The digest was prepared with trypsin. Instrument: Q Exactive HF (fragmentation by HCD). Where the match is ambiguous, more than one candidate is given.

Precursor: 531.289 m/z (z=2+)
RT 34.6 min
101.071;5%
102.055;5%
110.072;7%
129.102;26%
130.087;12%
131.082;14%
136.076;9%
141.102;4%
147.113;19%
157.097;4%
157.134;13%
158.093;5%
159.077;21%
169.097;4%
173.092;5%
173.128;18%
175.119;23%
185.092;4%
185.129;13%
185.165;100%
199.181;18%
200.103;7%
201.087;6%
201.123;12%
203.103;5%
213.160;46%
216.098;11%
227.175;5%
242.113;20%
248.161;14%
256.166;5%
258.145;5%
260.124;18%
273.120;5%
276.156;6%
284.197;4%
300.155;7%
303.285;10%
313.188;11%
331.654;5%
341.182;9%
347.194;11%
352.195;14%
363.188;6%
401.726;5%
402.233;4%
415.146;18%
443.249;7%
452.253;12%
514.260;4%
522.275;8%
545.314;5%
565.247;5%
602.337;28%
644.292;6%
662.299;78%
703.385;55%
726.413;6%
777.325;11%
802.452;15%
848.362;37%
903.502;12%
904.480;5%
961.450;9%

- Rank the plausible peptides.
  - SATVTGGQKGR (99%)

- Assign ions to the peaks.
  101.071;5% [imm Q]
102.055;5% [?]
110.072;7% [?]
129.102;26% [?]
130.087;12% [?]
131.082;14% [a2]
136.076;9% [?]
141.102;4% [?]
147.113;19% [?]
157.097;4% [?]
157.134;13% [?]
158.093;5% [y1-NH3]
159.077;21% [b2]
169.097;4% [?]
173.092;5% [?]
173.128;18% [?]
175.119;23% [y1]
185.092;4% [?]
185.129;13% [?]
185.165;100% [?]
199.181;18% [?]
200.103;7% [?]
201.087;6% [?]
201.123;12% [?]
203.103;5% [?]
213.160;46% [?]
216.098;11% [int TGG]
227.175;5% [?]
242.113;20% [b3-H2O]
248.161;14% [?]
256.166;5% [?]
258.145;5% [int VTG]
260.124;18% [b3]
273.120;5% [?]
276.156;6% [?]
284.197;4% [?]
300.155;7% [?]
303.285;10% [?]
313.188;11% [?]
331.654;5% [?]
341.182;9% [b4-H2O]
347.194;11% [?]
352.195;14% [y7++]
363.188;6% [?]
401.726;5% [y8++]
402.233;4% [?]
415.146;18% [?]
443.249;7% [y9-H2O++]
452.253;12% [y9++]
514.260;4% [?]
522.275;8% [?]
545.314;5% [y5]
565.247;5% [?]
602.337;28% [y6]
644.292;6% [?]
662.299;78% [?]
703.385;55% [y7]
726.413;6% [?]
777.325;11% [?]
802.452;15% [y8]
848.362;37% [?]
903.502;12% [y9]
904.480;5% [?]
961.450;9% [?]

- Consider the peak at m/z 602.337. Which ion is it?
  The peak at m/z 602.337 is the ion y6, which here means the last 6 residues (GGQKGR), charge 1+.

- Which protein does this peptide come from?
  Myelin proteolipid protein (PLP1, P60201), residues 114 to 124.